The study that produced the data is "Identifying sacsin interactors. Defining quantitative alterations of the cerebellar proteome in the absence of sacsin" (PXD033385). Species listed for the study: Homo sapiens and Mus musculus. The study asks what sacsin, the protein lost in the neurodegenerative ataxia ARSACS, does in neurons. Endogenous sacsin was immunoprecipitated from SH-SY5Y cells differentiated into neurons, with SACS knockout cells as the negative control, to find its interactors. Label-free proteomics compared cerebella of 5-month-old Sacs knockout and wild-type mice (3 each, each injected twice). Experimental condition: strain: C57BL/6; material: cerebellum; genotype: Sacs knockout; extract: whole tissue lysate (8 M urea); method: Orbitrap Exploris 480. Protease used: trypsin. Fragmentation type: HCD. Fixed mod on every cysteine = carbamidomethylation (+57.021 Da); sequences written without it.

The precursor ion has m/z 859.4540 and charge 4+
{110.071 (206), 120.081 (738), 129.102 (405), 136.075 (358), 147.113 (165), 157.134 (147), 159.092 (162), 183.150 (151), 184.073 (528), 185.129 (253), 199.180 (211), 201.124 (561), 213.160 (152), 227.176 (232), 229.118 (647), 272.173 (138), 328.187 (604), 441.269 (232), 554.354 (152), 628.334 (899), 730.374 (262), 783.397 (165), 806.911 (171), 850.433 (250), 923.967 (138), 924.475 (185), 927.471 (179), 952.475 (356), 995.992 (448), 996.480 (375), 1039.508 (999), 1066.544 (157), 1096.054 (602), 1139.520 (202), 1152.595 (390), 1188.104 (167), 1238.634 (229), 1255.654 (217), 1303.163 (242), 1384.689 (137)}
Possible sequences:
  DLVILLYETALLSSGFSLEDPQTHANRIYR	very strong
Modifications: none
Formula: C155H244N40O48
Calculated mass: 3433.7882 Da
Mass error: -0.4 ppm
Matched intensity: 77%
Bonds covered: 17 of 29
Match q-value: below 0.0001
Explained peaks:
{110.071 (206) [imm. H], 120.081 (738) [imm. F], 129.102 (405) [?], 136.075 (358) [imm. Y], 147.113 (165) [?], 157.134 (147) [int(AL-CO)], 159.092 (162) [?], 183.150 (151) [?], 184.073 (528) [?], 185.129 (253) [int(AL)], 199.180 (211) [int(IL-CO)], 201.124 (561) [a_2], 213.160 (152) [int(LV)], 227.176 (232) [int(IL)], 229.118 (647) [b_2], 272.173 (138) [?], 328.187 (604) [b_3], 441.269 (232) [b_4], 554.354 (152) [b_5], 628.334 (899) [y_10^2+], 730.374 (262) [?], 783.397 (165) [?], 806.911 (171) [y_13^2+], 850.433 (250) [y_14^2+], 923.967 (138) [y_15^2+], 924.475 (185) [y_15^2+ M+1], 927.471 (179) [?], 952.475 (356) [y_16^2+], 995.992 (448) [y_17^2+], 996.480 (375) [?], 1039.508 (999) [y_18^2+], 1066.544 (157) [?], 1096.054 (602) [y_19^2+], 1139.520 (202) [?], 1152.595 (390) [y_20^2+], 1188.104 (167) [y_21^2+], 1238.634 (229) [y_22^2+], 1255.654 (217) [y_10], 1303.163 (242) [y_23^2+], 1384.689 (137) [y_24^2+]}